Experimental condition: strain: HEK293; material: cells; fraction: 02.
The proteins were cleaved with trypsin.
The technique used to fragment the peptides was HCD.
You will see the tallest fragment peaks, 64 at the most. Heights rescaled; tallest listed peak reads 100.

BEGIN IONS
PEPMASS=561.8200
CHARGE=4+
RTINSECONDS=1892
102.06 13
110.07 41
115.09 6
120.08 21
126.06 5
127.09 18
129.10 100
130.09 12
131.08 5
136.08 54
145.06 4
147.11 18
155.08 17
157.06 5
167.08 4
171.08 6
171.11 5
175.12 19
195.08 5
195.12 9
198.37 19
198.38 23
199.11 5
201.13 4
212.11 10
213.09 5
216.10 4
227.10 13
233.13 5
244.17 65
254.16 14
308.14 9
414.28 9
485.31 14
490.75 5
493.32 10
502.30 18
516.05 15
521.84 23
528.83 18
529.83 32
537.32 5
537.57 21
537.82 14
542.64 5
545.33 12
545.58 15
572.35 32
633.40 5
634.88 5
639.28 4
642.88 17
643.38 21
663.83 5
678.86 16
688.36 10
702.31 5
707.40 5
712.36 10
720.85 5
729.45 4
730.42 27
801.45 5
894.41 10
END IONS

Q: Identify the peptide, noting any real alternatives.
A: KKPRPPPALGLEETSASAGLPK, probability 90%

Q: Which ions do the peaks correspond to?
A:
y1 +K	147.11
y2 +P	244.17
y4 +GL	414.28
y5 +A	485.31
y6 +S	572.35
y7 +A	643.38
y8 +S	730.42
b2++ +KK	129.10
b9++	493.32
b10++ +G	521.84
y1-NH3	130.09
int SAG	216.10
imm. E	102.06

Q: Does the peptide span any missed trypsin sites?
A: After K1; 1 in total.